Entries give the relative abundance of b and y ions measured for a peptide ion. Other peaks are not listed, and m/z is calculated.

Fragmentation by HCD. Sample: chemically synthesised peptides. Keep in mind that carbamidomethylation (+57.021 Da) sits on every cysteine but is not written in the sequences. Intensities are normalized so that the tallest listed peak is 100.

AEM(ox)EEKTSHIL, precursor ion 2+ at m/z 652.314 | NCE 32
1. 530.224	100.0 "b9++"
2. 201.087	43.6 "b2"
3. 1059.441	32.9 "b9"
4. 552.274	29.9 "y9++"
5. 922.382	29.3 "b8"
6. 245.186	27.9 "y2"
7. 586.766	24.7 "b10++"
8. 348.122	20.8 "b3"
9. 827.462	20.4 "y7"
10. 1103.540	14.8 "y9"
11. 570.325	14.7 "y5"
12. 606.208	13.8 "b5"
13. 477.165	13.4 "b4"

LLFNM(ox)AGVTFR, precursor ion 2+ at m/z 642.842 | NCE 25
1. 529.758	100.0 "y9++"
2. 1058.509	61.9 "y9"
3. 227.175	60.9 "b2"
4. 650.362	50.3 "y6"
5. 911.440	49.0 "y8"
6. 579.325	48.5 "y5"
7. 423.235	35.1 "y3"
8. 797.397	26.2 "y7"
9. 586.300	25.4 "y10++"
10. 456.224	18.3 "y8++"
11. 374.244	9.2 "b3"
12. 322.187	9.2 "y2"
13. 522.303	8.8 "y4"
14. 635.322	7.1 "b5"
15. 175.119	7.1 "y1"
16. 399.202	6.9 "y7++"
17. 488.287	4.6 "b4"
18. 706.359	4.1 "b6"
19. 862.449	3.7 "b8"
20. 1171.593	2.7 "y10"
21. 963.497	1.2 "b9"
22. 763.381	0.8 "b7"
23. 1110.565	0.3 "b10"

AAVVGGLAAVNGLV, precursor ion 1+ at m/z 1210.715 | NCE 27
1. 710.420	100.0 "b9"
2. 639.382	76.0 "b8"
3. 568.345	53.7 "b7"
4. 809.488	39.2 "b10"
5. 980.552	26.7 "b12"
6. 455.261	21.6 "b6"
7. 1093.636	11.3 "b13"
8. 923.531	10.9 "b11"
9. 398.240	10.6 "b5"
10. 242.150	10.4 "b3"
11. 643.377	7.5 "y7"
12. 341.218	6.1 "b4"
13. 870.504	5.7 "y10"
14. 572.340	4.4 "y6"
15. 969.573	4.0 "y11"
16. 501.303	2.6 "y5"
17. 813.483	2.1 "y9"
18. 402.235	1.8 "y4"

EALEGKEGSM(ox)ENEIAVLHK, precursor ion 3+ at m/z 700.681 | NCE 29
1. 829.414	100.0 "y15++"
2. 893.936	78.7 "y16++"
3. 567.361	72.5 "y5"
4. 950.478	57.6 "y17++"
5. 201.087	56.2 "b2"
6. 680.445	47.8 "y6"
7. 284.172	40.2 "y2"
8. 397.256	29.3 "y3"
9. 809.488	23.6 "y7"
10. 923.531	23.4 "y8"
11. 496.324	18.9 "y4"
12. 1052.573	18.6 "y9"
13. 314.171	16.7 "b3"
14. 710.798	12.8 "b13++"
15. 147.113	11.1 "y1"
16. 736.856	8.9 "y13++"
17. 800.904	8.6 "y14++"
18. 672.335	7.2 "y12++"
19. 443.214	6.6 "b4"
20. 802.859	6.4 "b15++"
21. 340.726	5.9 "y6++"
22. 985.996	3.9 "y18++"
23. 1343.662	3.6 "y12"
24. 646.277	2.9 "b12++"
25. 977.465	2.7 "b18++"
26. 1291.547	2.3 "b12"

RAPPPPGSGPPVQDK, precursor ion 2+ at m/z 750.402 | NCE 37
1. 817.432	100.0 "b9"
2. 262.140	35.5 "y2"
3. 228.146	29.6 "b2"
4. 683.372	26.5 "y6"
5. 457.746	24.2 "b10++"
6. 1110.605	23.7 "b12"
7. 147.113	23.6 "y1"
8. 1078.553	22.6 "y11"
9. 422.251	17.7 "b4"
10. 390.198	17.1 "y3"
11. 981.500	14.9 "y10"
12. 506.272	14.8 "b11++"
13. 1238.664	14.1 "b13"
14. 760.410	8.5 "b8"
15. 586.320	8.1 "y5"
16. 325.198	7.6 "b3"
17. 740.394	7.5 "y7"
18. 1353.691	7.3 "b14"
19. 1272.658	7.1 "y13"
20. 1175.605	6.7 "y12"
21. 337.193	6.7 "b7++"
22. 914.484	6.3 "b10"
23. 409.219	4.6 "b9++"
24. 539.780	4.6 "y11++"

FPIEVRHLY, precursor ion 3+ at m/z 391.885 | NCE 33
1. 816.436	100.0 "y6"
2. 929.520	46.2 "y7"
3. 687.394	43.5 "y5"
4. 182.081	22.3 "y1"
5. 465.264	14.8 "y7++"
6. 513.790	13.8 "y8++"
7. 588.325	13.5 "y4"
8. 295.165	8.8 "y2"
9. 344.200	7.2 "y5++"
10. 408.722	6.2 "y6++"
11. 432.224	4.5 "y3"
12. 245.128	4.4 "b2"
13. 742.425	3.7 "b6"
14. 879.484	1.8 "b7"
15. 440.245	1.5 "b7++"
16. 371.716	1.0 "b6++"

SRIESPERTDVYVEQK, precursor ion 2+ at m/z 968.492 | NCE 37
1. 586.289	100.0 "b10++"
2. 486.267	53.6 "b4"
3. 831.410	53.2 "b14++"
4. 244.140	32.2 "b2"
5. 635.823	28.4 "b11++"
6. 765.414	23.3 "y6"
7. 799.394	22.5 "b7"
8. 147.113	19.2 "y1"
9. 503.282	17.3 "y4"
10. 275.171	17.2 "y2"
11. 766.889	15.2 "b13++"
12. 404.214	14.0 "y3"

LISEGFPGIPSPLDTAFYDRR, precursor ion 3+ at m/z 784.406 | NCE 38
1. 331.220	100.0 "y2"
2. 719.360	77.4 "y12++"
3. 852.939	75.3 "y15++"
4. 175.119	71.2 "y1"
5. 227.175	39.8 "b2"
6. 627.317	28.8 "y10++"
7. 464.735	18.8 "y7++"
8. 1063.021	16.4 "y19++"
9. 446.247	16.1 "y3"
10. 804.412	13.0 "y14++"
11. 670.833	10.9 "y11++"
12. 928.464	10.7 "y7"
13. 954.984	9.8 "y17++"
14. 775.902	5.6 "y13++"
15. 1437.712	5.1 "y12"
16. 609.310	4.7 "y4"
17. 1043.490	4.2 "y8"
18. 500.271	4.1 "b5"
19. 926.473	3.9 "y16++"
20. 522.249	3.6 "y8++"
21. 166.114	3.2 "y2++"

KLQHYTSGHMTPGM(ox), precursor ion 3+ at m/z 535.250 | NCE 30
1. 166.053	100.0 "y1"
2. 320.127	80.6 "y3"
3. 642.811	70.7 "b11++"
4. 719.848	54.7 "b13++"
5. 526.767	37.3 "b9++"
6. 223.075	29.1 "y2"
7. 592.287	25.3 "b10++"
8. 507.304	16.8 "b4"
9. 386.211	8.1 "b6++"
10. 421.175	6.4 "y4"
11. 335.687	6.0 "b5++"
12. 934.376	5.4 "y9"
13. 370.245	5.2 "b3"
14. 691.338	4.9 "b12++"
15. 738.324	4.9 "y13++"
16. 833.328	4.0 "y8"
17. 242.186	3.3 "b2"
18. 254.156	3.3 "b4++"
19. 915.468	2.2 "b8"

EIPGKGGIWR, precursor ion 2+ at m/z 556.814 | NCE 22
1. 435.751	100.0 "y8++"
2. 870.494	11.9 "y8"
3. 243.134	4.5 "b2"
4. 492.293	4.4 "y9++"
5. 588.325	3.8 "y5"
6. 773.442	1.1 "y7"
7. 358.714	0.7 "y6++"
8. 175.119	0.7 "y1"
9. 531.304	0.6 "y4"
10. 716.420	0.6 "y6"
11. 387.224	0.4 "y7++"
12. 340.187	0.2 "b3"
13. 361.198	0.2 "y2"

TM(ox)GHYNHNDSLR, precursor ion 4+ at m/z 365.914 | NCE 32
1. 375.235	100.0 "y3"
2. 604.305	79.1 "y5"
3. 175.119	79.1 "y1"
4. 490.262	68.7 "y4"
5. 288.203	44.3 "y2"
6. 371.186	28.1 "y6++"
7. 741.364	16.5 "y6"
8. 428.207	15.8 "y7++"
9. 509.739	12.8 "y8++"
10. 855.407	9.9 "y7"
11. 385.848	9.0 "y9+++"
12. 404.855	8.1 "y10+++"
13. 1018.470	7.0 "y8"
14. 578.268	6.8 "y9++"
15. 443.171	4.1 "b4"
16. 222.089	3.6 "b4++"

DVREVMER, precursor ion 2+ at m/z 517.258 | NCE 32
1. 459.745	100.0 "y7++"
2. 175.119	32.3 "y1"
3. 859.398	5.9 "b7"
4. 663.313	5.0 "y5"
5. 534.270	3.3 "y4"
6. 599.315	3.1 "b5"
7. 730.355	2.9 "b6"
8. 435.202	2.4 "y3"
9. 410.211	2.3 "y6++"
10. 371.204	2.0 "b3"
11. 215.103	1.5 "b2"
12. 304.162	1.3 "y2"

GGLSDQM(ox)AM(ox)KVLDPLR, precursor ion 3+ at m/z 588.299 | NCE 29
1. 768.381	100.0 "y13++"
2. 385.256	93.0 "y3"
3. 724.865	34.3 "y12++"
4. 824.923	32.3 "y14++"
5. 613.367	31.3 "y5"
6. 228.134	25.5 "b3"
7. 500.283	21.6 "y4"
8. 667.352	20.5 "y11++"
9. 175.119	19.2 "y1"
10. 315.166	13.0 "b4"
11. 603.323	10.2 "y10++"
12. 712.435	9.9 "y6"
13. 529.805	6.0 "y9++"
14. 420.769	5.8 "y7++"
15. 526.231	3.0 "b10++"
16. 840.530	3.0 "y7"
17. 430.193	2.8 "b5"
18. 115.050	1.4 "b2"

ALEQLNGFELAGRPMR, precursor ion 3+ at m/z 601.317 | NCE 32
1. 624.319	100.0 "y11++"
2. 809.412	99.0 "y14++"
3. 680.861	82.5 "y12++"
4. 744.891	66.7 "y13++"
5. 567.298	40.0 "y10++"
6. 185.128	31.8 "b2"
7. 465.253	10.2 "y8++"
8. 175.119	7.6 "y1"
9. 403.212	7.5 "y3"
10. 400.732	7.5 "y7++"
11. 538.787	7.2 "y9++"
12. 314.171	6.2 "b3"
13. 442.230	4.7 "b4"
14. 344.190	3.5 "y6++"
15. 865.954	2.6 "y15++"
16. 308.671	1.9 "y5++"
17. 555.314	1.7 "b5"
18. 687.372	1.4 "y6"
19. 814.417	1.0 "b15++"
20. 929.499	0.9 "y8"
21. 1247.631	0.6 "y11"
22. 669.357	0.5 "b6"
23. 1133.588	0.5 "y10"
24. 726.378	0.5 "b7"
25. 280.160	0.4 "y4++"
26. 1186.610	0.4 "b11"
27. 748.896	0.4 "b14++"